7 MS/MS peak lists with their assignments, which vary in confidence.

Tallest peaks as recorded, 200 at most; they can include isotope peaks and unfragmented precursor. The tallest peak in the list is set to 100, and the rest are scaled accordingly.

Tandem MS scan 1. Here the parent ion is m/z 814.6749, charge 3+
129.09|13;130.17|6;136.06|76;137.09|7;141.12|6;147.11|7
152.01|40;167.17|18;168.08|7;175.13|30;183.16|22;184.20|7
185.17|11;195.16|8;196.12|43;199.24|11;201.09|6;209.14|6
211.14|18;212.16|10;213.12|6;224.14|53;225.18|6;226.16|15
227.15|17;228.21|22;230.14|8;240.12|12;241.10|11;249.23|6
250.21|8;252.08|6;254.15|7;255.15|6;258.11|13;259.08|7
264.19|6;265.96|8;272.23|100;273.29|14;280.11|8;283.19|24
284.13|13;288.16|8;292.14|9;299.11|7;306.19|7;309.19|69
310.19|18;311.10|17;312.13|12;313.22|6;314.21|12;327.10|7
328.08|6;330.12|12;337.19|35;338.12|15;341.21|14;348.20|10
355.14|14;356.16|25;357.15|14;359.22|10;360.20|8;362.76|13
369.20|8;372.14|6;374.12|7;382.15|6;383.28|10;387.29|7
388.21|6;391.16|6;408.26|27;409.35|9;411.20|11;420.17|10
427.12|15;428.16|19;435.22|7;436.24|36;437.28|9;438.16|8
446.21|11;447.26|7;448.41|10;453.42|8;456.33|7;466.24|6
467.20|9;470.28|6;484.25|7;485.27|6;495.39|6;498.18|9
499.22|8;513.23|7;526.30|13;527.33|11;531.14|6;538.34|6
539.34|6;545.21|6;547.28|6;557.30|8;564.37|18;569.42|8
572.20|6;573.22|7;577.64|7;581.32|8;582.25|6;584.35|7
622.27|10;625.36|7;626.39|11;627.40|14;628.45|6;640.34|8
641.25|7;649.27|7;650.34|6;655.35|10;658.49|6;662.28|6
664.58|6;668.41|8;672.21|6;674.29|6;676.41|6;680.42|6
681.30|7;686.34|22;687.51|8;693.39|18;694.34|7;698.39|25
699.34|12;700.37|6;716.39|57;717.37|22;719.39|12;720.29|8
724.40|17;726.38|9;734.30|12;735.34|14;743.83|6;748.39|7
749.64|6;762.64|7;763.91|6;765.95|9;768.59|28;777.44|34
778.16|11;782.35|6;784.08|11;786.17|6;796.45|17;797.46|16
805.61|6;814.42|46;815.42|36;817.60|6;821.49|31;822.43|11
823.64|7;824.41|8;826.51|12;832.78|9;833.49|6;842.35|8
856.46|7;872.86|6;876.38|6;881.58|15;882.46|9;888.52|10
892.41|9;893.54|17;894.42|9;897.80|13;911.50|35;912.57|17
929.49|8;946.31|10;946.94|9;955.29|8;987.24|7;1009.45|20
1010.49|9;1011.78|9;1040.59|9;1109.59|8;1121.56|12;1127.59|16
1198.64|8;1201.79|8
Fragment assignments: 272.23: y2+, 224.14: b3-H3PO4+, 436.24: b5-H3PO4+, 337.19: b4-H3PO4+, 911.50: y8-H3PO4+, 777.44: y14-H3PO4++ or y13++, 175.13: y1+, 686.34: y6-H3PO4+, 1009.45: y8+, 428.16: y4-H3PO4+, 564.37: b6-H3PO4+ or y10-H3PO4++, 693.39: b7-H3PO4+, 341.21: y3-H3PO4+, 526.30: y4+, 826.51: y14++, 888.52: b8+, 655.35: y5+, 1040.59: y9-H3PO4+, 1010.49: y8+ isotope, 765.95: b14++, 437.28: b5-H3PO4+ isotope, 1109.59: y19++, 687.51: y6-H3PO4+ isotope, 557.30: y5-H3PO4+, 694.34: b7-H3PO4+ isotope, 435.22: b4+, 662.28: b6+
Call: GS(ph)PIVQEPEEASEPKEESS(ph)PR - fair; GS(ph)PIVQEPEEASEPKEES(ph)SPR - speculative; GSPIVQEPEEAS(ph)EPKEESS(ph)PR - speculative

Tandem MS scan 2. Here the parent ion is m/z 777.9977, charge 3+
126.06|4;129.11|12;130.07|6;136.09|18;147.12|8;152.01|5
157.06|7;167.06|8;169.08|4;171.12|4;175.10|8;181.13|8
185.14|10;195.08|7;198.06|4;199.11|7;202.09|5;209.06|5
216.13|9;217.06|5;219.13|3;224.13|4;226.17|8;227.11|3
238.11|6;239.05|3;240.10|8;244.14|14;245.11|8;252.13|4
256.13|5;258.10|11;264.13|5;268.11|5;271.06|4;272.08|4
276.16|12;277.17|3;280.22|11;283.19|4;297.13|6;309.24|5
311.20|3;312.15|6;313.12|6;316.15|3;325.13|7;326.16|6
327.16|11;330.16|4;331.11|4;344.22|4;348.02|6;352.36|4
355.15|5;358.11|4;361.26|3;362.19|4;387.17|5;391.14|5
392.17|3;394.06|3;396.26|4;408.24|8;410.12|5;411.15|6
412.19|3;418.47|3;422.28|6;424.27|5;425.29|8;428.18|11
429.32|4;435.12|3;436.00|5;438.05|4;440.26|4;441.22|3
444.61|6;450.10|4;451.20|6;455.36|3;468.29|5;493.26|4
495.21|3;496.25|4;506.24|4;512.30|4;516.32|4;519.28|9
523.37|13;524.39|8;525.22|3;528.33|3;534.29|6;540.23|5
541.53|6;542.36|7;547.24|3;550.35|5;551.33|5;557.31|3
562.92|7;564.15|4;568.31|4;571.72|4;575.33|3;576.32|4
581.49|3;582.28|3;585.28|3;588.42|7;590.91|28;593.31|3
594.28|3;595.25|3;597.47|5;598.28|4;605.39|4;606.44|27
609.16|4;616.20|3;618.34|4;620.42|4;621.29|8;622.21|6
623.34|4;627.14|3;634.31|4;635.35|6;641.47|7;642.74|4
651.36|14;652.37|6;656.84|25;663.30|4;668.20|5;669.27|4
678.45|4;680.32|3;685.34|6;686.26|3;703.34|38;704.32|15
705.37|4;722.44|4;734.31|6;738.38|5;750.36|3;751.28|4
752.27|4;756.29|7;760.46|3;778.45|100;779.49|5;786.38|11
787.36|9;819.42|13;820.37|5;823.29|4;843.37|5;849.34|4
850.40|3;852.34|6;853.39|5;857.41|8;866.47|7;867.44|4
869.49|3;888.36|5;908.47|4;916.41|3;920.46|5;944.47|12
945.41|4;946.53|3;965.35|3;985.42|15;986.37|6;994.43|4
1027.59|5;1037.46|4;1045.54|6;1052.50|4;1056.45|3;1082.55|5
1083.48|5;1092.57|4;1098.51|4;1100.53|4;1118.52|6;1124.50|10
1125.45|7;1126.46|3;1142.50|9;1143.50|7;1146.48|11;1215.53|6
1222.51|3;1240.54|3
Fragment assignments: 703.34: y7+, 606.44: y6+, 985.42: y9+, 704.32: y7+ isotope, 244.14: b2+, 651.36: b6-H3PO4+, 523.37: y11-H3PO4++ or b5-H3PO4+, 129.11: y1-H2O+, 276.16: y2+, 327.16: b3-H3PO4+, 786.38: y8-H3PO4+, 216.13: a2+, 519.28: y5+, 226.17: b2-H2O+, 147.12: y1+, 621.29: b5+, 866.47: b8-H3PO4+, 652.37: b6-H3PO4+ isotope, 986.37: y9+ isotope, 391.14: y3+, 424.27: b4-H3PO4+, 738.38: b7-H3PO4+, 867.44: b8-H3PO4+ isotope, 1092.57: b9+, 595.25: b10++, 1056.45: y10+, 1240.54: y12+, 394.06: y8-H3PO4++
Call: DKT(ph)PVQSQQPSATT(ph)PSGADEK - fair; DKT(ph)PVQSQQPSAT(ph)TPSGADEK - speculative

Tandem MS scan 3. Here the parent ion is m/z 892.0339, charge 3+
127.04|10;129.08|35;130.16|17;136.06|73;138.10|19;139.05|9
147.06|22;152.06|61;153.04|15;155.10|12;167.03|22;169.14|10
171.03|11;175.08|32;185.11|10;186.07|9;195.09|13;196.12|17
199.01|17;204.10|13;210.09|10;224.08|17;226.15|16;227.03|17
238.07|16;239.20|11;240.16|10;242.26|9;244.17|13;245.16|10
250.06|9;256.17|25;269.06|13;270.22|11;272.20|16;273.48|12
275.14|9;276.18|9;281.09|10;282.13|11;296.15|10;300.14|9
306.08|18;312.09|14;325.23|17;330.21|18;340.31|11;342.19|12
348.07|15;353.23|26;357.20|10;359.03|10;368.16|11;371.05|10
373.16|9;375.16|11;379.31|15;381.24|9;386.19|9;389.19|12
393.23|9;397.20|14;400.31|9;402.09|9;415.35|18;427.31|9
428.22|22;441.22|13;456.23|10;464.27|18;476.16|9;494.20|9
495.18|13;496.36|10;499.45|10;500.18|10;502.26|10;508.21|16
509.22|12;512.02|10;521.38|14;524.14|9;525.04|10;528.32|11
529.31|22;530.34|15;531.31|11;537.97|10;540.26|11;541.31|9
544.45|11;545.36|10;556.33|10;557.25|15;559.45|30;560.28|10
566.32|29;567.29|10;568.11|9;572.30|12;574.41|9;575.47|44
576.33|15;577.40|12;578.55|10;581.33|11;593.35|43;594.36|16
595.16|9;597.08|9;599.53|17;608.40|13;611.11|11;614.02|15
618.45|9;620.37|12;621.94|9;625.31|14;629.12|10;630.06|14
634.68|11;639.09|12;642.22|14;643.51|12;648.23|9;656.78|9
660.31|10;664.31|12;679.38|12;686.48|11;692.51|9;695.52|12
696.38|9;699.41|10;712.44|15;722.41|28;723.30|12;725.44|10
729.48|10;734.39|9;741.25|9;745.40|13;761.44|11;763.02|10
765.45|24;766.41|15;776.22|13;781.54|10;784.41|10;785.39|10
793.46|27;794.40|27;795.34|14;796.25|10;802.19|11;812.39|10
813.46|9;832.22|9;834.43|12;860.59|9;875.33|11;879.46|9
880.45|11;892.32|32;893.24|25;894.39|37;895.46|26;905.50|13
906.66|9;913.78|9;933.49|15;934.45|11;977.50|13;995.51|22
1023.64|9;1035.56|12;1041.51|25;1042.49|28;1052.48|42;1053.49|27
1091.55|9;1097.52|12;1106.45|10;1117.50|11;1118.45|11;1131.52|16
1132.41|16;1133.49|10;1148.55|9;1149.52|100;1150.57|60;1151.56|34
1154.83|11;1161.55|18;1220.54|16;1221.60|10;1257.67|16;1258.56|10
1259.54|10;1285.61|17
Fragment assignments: 1149.52: y11+, 1150.57: y11+ isotope, 575.47: y11++, 593.35: y5+, 1052.48: y10+, 894.39: y8+, 175.08: y1+, 722.41: y6+, 793.46: y7+, 1053.49: y10+ isotope, 895.46: y8+ isotope, 995.51: y9+, 464.27: y4+, 594.36: y5+ isotope, 1220.54: y12+, 495.18: b4+, 269.06: b2+, 723.30: y6+ isotope, 1221.60: y12+ isotope, 393.23: y3+
Call: TS(ph)PEPQRENAS(ph)PAPGTTAEEAMSR - fair; T(ph)SPEPQRENAS(ph)PAPGTTAEEAMSR - speculative

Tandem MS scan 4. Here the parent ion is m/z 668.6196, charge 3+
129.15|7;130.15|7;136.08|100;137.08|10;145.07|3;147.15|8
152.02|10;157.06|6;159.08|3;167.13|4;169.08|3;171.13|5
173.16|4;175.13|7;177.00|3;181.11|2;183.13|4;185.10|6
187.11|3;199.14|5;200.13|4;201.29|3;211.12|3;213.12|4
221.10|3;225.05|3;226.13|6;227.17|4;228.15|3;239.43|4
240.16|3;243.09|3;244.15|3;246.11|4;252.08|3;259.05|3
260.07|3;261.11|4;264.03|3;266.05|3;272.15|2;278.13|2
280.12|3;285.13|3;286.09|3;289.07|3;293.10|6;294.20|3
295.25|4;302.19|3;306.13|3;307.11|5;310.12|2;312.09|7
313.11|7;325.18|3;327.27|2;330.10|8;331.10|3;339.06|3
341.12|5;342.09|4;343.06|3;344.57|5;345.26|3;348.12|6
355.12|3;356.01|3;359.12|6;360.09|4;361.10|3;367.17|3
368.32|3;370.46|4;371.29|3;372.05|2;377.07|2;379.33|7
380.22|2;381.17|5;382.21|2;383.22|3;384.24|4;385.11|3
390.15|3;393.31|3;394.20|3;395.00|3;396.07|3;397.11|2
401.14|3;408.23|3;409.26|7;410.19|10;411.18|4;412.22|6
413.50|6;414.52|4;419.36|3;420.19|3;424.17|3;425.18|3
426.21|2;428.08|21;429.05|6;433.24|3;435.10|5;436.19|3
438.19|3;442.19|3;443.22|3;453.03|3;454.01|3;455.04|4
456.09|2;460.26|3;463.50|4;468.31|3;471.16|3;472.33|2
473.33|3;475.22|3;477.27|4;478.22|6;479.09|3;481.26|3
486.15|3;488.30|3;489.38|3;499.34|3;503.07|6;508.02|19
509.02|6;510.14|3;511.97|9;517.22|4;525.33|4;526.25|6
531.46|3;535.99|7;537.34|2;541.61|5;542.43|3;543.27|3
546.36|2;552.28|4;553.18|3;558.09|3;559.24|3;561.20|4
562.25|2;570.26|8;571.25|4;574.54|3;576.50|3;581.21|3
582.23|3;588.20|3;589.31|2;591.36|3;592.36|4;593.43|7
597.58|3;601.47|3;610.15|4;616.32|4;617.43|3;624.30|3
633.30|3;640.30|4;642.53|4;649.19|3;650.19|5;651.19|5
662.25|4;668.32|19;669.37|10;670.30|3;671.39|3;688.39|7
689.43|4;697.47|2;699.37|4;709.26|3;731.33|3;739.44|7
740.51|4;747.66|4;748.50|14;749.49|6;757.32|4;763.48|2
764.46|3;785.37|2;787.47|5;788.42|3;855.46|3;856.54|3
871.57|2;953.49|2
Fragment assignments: 428.08: y7-H3PO4++ or b7++, 570.26: y10-H3PO4++, 175.13: y1+, 409.26: y3+, 688.39: y6-H3PO4+, 412.22: b4+, 185.10: b2+, 525.33: b5+, 591.36: y5-H3PO4+
Call: SPQVLY(ph)SPVS(ph)PLS(ph)PHR - tentative; SPQVLYS(ph)PVS(ph)PLS(ph)PHR - tentative

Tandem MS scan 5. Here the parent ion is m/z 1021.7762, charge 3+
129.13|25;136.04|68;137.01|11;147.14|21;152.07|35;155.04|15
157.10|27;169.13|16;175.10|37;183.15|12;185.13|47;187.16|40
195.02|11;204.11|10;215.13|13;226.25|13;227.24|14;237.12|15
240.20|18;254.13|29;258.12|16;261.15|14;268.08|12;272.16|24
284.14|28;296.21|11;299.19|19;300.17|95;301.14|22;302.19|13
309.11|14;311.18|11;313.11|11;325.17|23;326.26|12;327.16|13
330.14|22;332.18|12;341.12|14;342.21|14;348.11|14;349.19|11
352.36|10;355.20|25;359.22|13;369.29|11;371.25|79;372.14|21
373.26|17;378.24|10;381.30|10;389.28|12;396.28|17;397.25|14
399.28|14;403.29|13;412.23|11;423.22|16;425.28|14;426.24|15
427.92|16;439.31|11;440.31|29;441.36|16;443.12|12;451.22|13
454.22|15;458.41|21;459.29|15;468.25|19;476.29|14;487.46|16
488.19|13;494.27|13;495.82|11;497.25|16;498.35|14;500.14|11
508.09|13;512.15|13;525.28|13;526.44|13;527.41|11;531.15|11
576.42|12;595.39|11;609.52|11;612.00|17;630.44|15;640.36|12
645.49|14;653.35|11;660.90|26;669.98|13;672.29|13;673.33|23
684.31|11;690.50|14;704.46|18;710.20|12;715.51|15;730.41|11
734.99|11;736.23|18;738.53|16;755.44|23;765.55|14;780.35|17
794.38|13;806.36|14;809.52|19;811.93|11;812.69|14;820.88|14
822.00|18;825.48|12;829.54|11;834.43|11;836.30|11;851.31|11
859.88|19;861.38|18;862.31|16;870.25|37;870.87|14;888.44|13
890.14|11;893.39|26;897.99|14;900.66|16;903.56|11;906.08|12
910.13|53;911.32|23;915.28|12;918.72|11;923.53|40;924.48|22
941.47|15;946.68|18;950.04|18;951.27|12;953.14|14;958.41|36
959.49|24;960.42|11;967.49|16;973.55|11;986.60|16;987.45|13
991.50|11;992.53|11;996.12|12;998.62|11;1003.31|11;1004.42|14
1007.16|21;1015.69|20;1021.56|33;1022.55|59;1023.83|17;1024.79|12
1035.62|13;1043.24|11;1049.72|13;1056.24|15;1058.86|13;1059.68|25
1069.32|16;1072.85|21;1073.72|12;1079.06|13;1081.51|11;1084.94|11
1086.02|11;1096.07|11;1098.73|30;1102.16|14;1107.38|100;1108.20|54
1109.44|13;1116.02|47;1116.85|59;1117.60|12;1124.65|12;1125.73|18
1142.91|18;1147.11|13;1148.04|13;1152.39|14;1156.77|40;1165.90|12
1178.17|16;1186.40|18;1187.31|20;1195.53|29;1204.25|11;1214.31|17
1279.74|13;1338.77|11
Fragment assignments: 300.17: b3+, 371.25: y3+, 136.04: imm. Y, 1116.85: y22-H3PO4++, 185.13: b2+, 1156.77: b23++ or y22-H2O++, 175.10: y1+, 440.31: y4-H3PO4+, 157.10: a2+ or y1-H2O+, 372.14: y3+ isotope, 780.35: b9-H3PO4+, 497.25: y5-H3PO4+, 399.28: b4+, 595.39: y5+, 653.35: y6-H3PO4+ or b14-H2O++, 991.50: y10-H3PO4+
Call: LADVS(ph)APSGGPPPPHS(ph)PYSGPPSRGS(ph)PVR - speculative; LADVSAPS(ph)GGPPPPHS(ph)PYSGPPSRGS(ph)PVR - speculative; LADVS(ph)APSGGPPPPHS(ph)PYS(ph)GPPSRGSPVR - speculative; LADVS(ph)APSGGPPPPHSPYS(ph)GPPSRGS(ph)PVR - speculative

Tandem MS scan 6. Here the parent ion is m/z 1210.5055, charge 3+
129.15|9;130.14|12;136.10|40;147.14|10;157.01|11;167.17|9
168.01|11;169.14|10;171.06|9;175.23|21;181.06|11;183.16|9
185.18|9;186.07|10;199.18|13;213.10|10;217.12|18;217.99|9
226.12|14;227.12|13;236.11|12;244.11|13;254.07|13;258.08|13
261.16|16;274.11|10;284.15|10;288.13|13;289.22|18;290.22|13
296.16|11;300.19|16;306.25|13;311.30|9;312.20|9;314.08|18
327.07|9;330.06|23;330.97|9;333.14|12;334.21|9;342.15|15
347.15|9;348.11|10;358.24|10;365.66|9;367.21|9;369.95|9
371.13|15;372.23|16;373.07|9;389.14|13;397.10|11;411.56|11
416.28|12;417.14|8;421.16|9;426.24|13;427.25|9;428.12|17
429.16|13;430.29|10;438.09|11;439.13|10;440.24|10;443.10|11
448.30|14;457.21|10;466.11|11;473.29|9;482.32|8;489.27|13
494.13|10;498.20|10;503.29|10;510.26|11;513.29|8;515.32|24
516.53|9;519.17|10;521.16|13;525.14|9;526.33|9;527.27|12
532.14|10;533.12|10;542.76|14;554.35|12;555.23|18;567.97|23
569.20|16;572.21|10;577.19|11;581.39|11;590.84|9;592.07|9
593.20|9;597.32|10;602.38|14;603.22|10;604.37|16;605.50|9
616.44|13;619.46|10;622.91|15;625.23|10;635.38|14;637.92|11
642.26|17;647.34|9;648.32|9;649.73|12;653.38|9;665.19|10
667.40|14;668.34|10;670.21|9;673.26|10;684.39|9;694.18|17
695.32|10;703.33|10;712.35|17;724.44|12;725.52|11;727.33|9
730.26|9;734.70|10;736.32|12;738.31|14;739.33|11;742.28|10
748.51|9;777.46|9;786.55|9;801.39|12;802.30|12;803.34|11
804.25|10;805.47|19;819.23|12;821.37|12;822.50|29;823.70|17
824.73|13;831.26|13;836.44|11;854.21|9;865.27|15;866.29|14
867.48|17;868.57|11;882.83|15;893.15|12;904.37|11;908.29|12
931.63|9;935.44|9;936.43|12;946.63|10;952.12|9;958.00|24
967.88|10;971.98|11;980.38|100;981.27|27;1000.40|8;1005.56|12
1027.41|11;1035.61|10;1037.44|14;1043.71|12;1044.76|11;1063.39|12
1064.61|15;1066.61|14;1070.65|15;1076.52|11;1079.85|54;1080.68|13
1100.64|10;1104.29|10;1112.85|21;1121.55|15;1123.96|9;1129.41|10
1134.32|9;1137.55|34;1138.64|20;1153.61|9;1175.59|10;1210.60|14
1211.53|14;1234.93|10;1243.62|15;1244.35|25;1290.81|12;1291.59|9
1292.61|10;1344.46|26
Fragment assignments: none made
Call: none found

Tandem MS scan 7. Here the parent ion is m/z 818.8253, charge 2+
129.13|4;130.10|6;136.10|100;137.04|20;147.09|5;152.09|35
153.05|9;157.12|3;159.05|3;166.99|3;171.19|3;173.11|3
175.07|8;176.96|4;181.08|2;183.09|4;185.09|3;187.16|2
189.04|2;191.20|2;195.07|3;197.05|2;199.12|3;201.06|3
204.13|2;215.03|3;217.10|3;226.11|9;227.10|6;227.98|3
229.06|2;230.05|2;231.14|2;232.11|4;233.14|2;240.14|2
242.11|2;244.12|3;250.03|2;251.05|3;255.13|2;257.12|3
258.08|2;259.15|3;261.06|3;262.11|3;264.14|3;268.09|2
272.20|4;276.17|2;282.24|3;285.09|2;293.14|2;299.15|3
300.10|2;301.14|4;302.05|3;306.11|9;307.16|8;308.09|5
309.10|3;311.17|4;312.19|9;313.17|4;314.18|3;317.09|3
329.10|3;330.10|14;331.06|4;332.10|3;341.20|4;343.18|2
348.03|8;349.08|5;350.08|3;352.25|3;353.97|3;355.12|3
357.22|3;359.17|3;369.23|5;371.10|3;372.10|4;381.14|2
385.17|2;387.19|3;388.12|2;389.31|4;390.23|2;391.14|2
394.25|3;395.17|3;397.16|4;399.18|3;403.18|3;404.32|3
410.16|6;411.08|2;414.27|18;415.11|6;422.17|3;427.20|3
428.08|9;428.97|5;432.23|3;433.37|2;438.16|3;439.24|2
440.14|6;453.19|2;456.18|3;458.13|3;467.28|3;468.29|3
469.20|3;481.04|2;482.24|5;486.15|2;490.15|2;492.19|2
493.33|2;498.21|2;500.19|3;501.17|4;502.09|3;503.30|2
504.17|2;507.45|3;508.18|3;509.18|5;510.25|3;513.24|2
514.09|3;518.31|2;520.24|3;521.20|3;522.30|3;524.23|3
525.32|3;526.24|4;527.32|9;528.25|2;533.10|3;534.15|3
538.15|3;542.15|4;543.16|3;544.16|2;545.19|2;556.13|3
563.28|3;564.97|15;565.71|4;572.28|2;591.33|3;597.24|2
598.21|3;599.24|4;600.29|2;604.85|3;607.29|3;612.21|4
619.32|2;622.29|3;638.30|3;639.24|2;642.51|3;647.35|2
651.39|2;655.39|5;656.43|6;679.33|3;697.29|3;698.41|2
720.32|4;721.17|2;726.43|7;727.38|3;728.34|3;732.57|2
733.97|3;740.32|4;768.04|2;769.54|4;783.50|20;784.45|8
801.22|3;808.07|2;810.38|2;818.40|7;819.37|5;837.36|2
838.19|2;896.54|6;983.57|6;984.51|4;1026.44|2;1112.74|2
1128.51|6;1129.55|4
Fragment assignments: none made
Call: no confident match

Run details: The sample originates from Mus musculus. Mass spectrometer: Orbitrap Fusion Lumos. The fragment scans are low resolution (about ±0.5 m/z).